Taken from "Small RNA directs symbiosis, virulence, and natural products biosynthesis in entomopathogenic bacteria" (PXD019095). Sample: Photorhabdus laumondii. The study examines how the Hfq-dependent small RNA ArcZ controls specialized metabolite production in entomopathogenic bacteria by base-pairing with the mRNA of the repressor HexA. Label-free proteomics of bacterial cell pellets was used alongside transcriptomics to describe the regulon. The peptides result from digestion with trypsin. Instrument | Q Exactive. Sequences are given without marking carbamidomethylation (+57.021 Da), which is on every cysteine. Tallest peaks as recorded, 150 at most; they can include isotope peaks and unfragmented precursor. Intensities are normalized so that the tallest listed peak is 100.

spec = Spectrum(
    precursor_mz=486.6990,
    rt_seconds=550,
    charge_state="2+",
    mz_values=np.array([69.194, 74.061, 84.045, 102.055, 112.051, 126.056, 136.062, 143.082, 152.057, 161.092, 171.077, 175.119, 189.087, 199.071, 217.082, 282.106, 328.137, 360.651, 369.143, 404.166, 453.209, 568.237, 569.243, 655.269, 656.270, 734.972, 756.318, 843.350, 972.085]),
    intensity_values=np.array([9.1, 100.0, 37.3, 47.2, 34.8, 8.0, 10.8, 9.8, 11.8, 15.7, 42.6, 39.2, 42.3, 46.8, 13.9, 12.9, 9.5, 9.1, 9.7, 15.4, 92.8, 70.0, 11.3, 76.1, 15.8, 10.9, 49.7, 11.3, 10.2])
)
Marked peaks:
y1 +R: 175.119
y3 +YD: 453.209
y4 +D: 568.237
y5 +S: 655.269
y5^2: 328.137
y6 +T: 756.318
y7 +S: 843.350
b2 +ES: 217.082
b2-H2O: 199.071
a1: 102.055
a2: 189.087
immonium T: 74.061
immonium E-H2O: 84.045
y4 iso1: 569.243
y5 iso1: 656.270
Best hit: ESTSDYDR, confident
Chemical formula: C38H57N11O19
Theoretical neutral mass: 971.3832 Da
Precursor mass error: +0.2 ppm
Share of listed intensity explained: 76%
Source protein: Chaperonin GroEL (groEL, Q7MAZ7)
Position in protein: 355-362
Observed mass: 971.383 Da
Order taken from the database: Y6-D7